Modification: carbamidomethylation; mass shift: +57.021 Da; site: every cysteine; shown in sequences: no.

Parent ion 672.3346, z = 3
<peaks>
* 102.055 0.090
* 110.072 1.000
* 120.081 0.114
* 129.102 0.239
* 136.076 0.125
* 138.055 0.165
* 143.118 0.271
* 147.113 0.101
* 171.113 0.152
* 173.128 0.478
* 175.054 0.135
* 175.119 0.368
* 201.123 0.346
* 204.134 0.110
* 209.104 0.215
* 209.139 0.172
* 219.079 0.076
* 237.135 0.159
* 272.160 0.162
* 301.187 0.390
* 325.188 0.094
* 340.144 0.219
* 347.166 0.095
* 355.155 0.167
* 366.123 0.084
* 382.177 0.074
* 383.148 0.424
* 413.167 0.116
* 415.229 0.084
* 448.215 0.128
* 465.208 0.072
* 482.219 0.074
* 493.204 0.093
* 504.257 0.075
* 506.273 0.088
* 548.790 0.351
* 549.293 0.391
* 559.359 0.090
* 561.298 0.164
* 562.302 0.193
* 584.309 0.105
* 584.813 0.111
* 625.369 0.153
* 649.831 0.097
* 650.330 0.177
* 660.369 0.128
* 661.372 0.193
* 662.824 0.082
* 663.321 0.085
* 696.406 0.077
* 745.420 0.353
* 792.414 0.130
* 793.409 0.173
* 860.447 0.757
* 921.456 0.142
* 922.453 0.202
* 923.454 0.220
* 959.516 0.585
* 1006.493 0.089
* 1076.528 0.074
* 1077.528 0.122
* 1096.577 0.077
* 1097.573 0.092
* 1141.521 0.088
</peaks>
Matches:
1) GATAMQRMAHVDGELATVR picked at isotope +1: fair, 75%
2) GATAMQ(deam)RMAHVDGELATVR: speculative, 15%
Either deamidation, or the instrument picked a heavier isotope.
Protein's organism: Homo sapiens
Ion assignments (top candidate):
- 102.055: imm E
- 110.072: imm H
- 175.119: y1
- 272.160: int ATV
- 340.144: int MAH
- 548.790: y10^2
- 549.293: y10^2 iso1
- 559.359: y5
- 584.309: y11^2
- 584.813: y11^2 iso1
- 649.831: y12^2
- 650.330: y12^2 iso1
- 745.420: y7
- 860.447: y8
- 959.516: y9
- 1096.577: y10
- 1097.573: y10 iso1

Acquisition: Derived from Homo sapiens. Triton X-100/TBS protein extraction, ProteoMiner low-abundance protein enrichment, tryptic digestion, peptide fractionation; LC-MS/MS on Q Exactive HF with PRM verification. Conditions of this sample: material: liver tissue; method: LC-MS/MS, Q Exactive HF. Ion dissociation was performed by HCD.